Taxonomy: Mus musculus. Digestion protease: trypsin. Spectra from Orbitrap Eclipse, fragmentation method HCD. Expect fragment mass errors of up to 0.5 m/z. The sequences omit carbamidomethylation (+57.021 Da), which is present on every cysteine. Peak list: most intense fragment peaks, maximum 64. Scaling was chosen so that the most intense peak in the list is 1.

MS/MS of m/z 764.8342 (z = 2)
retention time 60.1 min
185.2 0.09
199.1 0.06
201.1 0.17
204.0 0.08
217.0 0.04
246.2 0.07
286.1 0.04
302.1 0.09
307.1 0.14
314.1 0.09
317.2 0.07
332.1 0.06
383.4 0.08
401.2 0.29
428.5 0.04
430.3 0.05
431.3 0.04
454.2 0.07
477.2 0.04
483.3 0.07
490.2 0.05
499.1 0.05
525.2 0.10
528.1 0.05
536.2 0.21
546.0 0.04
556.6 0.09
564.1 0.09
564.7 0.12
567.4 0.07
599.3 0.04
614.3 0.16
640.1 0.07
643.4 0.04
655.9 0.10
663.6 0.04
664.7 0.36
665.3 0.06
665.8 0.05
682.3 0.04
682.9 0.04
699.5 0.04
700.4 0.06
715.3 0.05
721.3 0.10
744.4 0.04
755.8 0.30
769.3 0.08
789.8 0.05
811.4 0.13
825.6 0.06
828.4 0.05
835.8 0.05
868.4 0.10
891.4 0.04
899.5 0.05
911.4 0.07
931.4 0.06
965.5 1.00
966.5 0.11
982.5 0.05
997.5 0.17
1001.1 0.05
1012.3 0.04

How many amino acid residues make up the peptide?
Number of residues: 13.

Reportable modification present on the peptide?
No reportable modification.

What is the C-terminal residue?
The residue is lysine (K).

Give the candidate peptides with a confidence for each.
SPTDYPVEDAFCK (confident, 99%)

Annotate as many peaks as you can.
b2 (185.2) | b3 (286.1) | y2 (307.1) | b4 (401.2) | y3 (454.2) | y8++ (483.3) | y4 (525.2) | a5 (536.2) | y9++ (564.7) | y12++ (721.3) | precursor-H2O++ (755.8) | y6 (769.3) | y7 (868.4) | y8 (965.5) | y8 13C (966.5)

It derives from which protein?
Retinoic acid-induced protein 3 (Gprc5a, Q8BHL4), residues 275 to 287.